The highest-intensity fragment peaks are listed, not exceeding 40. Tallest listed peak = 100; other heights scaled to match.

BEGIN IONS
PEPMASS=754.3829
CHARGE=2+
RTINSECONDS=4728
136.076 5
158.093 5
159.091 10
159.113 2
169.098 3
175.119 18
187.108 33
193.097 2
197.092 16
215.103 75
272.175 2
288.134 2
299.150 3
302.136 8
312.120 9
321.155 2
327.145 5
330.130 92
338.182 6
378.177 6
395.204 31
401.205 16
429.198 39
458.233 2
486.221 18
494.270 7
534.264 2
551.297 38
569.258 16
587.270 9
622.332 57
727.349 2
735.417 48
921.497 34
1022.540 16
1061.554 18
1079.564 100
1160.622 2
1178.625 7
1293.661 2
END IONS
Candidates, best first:
1. N[+0.9840]VDVGTWIAGVGYR, very strong
PTMs: deamidation on N1; Calculated monoisotopic mass: 1506.7467 Da; Bonds covered: 12 of 13; Precursor neutral mass: 1506.751 Da; Order taken from the database: N1-V2
Peak assignments: 175.12 = y1 | 338.18 = y2 | 395.20 = y3 | 494.27 = y4 | 551.30 = y5 | 622.33 = y6 | 735.42 = y7 | 921.50 = y8 | 1022.54 = y9 | 1079.56 = y10 | 1178.63 = y11 | 1293.66 = y12 | 215.10 = b2 | 330.13 = b3 | 429.20 = b4 | 486.22 = b5 | 587.27 = b6 | 158.09 = y1-17 | 321.16 = y2-17 | 378.18 = y3-17 | 534.26 = y5-17 | 1061.55 = y10-18 | 1160.62 = y11-18 | 197.09 = b2-18 | 312.12 = b3-18 | 569.26 = b6-18 | 187.11 = a2 | 302.14 = a3 | 401.21 = a4 | 288.13 = TW internal | 136.08 = imm(Y) | 159.09 = imm(W)

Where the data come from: Peptides were produced with trypsin as the protease. Fragment ions were generated by HCD.